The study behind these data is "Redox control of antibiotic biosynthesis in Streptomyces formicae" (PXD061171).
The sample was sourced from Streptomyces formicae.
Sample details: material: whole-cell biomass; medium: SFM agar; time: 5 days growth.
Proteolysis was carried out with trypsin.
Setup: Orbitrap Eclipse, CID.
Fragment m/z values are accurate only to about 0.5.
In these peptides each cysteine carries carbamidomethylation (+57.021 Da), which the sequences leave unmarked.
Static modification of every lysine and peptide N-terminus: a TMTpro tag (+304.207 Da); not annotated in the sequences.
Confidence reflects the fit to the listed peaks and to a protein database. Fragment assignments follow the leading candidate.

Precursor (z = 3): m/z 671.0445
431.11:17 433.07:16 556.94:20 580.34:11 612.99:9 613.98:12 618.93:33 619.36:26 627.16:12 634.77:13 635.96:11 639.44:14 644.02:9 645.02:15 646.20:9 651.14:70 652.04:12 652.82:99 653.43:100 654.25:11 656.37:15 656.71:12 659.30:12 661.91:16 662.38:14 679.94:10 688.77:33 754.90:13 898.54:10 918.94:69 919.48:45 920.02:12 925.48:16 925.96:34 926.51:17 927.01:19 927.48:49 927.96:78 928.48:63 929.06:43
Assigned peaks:
754.90  b7^2
918.94  b10^2
Candidate sequences: {"KQQEQEEATRR": 0.90}
Precursor mass error: +0.7 ppm
Cleavages seen: 2 of 10
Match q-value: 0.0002
Protein's organism: Streptomyces formicae
Order taken from the database: K1-E7, A8-R10